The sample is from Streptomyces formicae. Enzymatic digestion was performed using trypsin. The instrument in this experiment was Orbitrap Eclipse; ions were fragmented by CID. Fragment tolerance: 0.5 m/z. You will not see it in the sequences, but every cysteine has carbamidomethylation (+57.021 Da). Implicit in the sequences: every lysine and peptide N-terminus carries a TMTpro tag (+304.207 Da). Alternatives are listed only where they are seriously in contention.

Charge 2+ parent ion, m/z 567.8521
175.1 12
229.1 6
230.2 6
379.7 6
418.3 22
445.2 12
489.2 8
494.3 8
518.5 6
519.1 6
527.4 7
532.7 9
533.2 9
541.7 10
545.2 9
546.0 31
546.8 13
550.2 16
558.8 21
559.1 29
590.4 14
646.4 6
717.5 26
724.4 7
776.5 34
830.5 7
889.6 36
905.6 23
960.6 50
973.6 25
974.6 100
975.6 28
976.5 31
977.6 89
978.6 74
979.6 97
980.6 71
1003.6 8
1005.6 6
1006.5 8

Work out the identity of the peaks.
175.1 [y(1) +R], 545.2 [y(4) +WLA], 646.4 [y(5) +T], 717.5 [y(6) +A], 418.3 [b(1) +L], 489.2 [b(2) +A], 590.4 [b(3) +T], 776.5 [b(4) +W], 889.6 [b(5) +L], 960.6 [b(6) +A], 229.1 [y(2)-NH3], 527.4 [y(4)-H2O], 559.1 [p-H2O++]

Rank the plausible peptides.
1. LATWLAR: almost certain

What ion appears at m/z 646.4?
The ion at m/z 646.4 is y(5), corresponding to the last 5 residues (TWLAR), charge 1+.

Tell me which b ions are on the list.
b1, b2, b3, b4, b5 and b6.

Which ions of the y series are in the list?
y1, y4, y5 and y6.